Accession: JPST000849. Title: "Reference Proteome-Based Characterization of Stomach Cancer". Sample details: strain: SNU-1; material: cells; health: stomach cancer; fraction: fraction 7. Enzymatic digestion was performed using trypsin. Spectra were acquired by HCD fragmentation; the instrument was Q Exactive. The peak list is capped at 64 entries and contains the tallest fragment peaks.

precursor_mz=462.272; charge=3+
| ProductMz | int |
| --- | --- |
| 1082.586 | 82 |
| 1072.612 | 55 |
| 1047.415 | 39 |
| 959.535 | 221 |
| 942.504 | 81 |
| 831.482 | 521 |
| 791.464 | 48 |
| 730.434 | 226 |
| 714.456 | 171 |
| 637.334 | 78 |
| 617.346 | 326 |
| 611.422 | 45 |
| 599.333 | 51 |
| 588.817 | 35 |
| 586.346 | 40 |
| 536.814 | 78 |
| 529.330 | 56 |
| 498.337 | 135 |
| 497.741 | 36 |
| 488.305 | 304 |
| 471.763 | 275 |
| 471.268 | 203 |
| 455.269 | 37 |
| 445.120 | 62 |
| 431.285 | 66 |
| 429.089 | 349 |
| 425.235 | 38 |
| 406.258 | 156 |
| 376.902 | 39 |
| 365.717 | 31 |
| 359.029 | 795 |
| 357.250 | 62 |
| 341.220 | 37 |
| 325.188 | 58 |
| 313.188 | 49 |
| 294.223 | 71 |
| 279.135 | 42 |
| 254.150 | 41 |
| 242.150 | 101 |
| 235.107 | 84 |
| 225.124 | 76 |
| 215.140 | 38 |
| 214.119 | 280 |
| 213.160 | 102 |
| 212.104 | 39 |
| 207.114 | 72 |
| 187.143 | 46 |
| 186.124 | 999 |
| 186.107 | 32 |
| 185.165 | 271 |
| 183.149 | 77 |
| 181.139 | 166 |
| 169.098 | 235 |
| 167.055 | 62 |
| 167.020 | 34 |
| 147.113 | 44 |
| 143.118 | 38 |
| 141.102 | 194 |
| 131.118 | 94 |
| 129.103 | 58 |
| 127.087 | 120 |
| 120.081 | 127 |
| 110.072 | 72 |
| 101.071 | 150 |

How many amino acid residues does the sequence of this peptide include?
It contains 12 residues.

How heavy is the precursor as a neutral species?
With 1.00728 as the proton mass, (m/z − 1.00728) × 3 = 1383.794 Da.

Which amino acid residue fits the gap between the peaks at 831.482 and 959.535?
With a residue mass of 128.059, glutamine (Q) matches the gap of 128.053.

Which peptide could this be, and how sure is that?
NVVLQTLEGHLR[+6.0201], firm

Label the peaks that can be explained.
101.071	imm Q
110.072	imm H
181.139	y1
185.165	int VL-CO
186.124	a2
187.143	int TL-CO
213.160	int VL
214.119	b2
215.140	int TL
242.150	int LQ
294.223	y2
313.188	b3
341.220	int VLQ
365.717	y6++
431.285	y3
471.268	y4-NH3
471.763	y8-NH3++
488.305	y4
536.814	y9++
586.346	y10++
599.333	y5-H2O
617.346	y5
730.434	y6
831.482	y7
942.504	y8-NH3
959.535	y8
1072.612	y9